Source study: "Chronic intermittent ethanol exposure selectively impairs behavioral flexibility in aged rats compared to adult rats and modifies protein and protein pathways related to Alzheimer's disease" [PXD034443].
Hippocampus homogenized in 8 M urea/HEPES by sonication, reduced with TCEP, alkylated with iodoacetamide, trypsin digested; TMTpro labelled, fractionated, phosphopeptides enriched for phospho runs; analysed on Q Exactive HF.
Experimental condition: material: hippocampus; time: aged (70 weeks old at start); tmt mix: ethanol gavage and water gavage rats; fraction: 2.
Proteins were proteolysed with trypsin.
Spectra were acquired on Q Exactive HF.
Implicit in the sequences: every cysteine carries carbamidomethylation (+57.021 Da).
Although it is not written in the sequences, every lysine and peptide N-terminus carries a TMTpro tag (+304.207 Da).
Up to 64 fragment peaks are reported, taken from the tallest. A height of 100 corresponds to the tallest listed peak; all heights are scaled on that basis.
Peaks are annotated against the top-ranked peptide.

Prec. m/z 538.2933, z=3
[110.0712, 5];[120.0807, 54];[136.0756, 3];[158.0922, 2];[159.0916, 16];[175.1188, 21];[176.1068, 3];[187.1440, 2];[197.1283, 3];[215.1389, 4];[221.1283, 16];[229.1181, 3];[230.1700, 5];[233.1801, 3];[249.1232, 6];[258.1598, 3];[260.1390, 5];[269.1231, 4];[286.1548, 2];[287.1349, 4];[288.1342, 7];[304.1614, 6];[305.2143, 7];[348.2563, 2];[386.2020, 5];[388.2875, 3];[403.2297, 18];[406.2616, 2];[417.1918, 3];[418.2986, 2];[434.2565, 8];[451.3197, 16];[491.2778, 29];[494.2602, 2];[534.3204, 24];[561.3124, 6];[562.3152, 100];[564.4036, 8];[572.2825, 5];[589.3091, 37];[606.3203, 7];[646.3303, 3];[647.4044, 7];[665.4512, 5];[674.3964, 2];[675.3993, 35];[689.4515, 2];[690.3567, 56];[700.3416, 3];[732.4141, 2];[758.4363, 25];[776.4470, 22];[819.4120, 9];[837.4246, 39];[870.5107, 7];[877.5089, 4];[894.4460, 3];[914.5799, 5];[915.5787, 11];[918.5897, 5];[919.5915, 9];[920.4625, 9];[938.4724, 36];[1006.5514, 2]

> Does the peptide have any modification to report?
Modifications to report: none.

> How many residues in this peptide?
Its length is 11 residues.

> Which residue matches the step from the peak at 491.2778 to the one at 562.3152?
Difference 71.0374, in line with alanine (A) (residue mass 71.0371).

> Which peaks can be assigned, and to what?
  175.1188 y1
  304.1614 y2
  403.2297 y3
  589.3091 y4
  690.3567 y5
  837.4246 y6
  938.4724 y7
  434.2565 b1
  491.2778 b2
  562.3152 b3
  675.3993 b4
  776.4470 b5
  158.0922 y1-NH3
  287.1349 y2-NH3
  386.2020 y3-NH3
  572.2825 y4-NH3
  819.4120 y6-H2O
  920.4625 y7-H2O
  758.4363 b5-H2O
  1006.5514 b7-H2O
  406.2616 a1
  534.3204 a3
  647.4044 a4
  187.1440 int. IT-CO
  197.1283 int. IT-H2O
  215.1389 int. IT
  221.1283 int. TF-CO
  229.1181 int. VE
  249.1232 int. TF
  258.1598 int. WV-CO
  260.1390 int. TW-CO
  286.1548 int. WV
  288.1342 int. TW
  120.0807 imm F
  159.0916 imm W
  305.2143 tag ion

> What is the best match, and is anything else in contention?
EGAITFTWVER - 0.99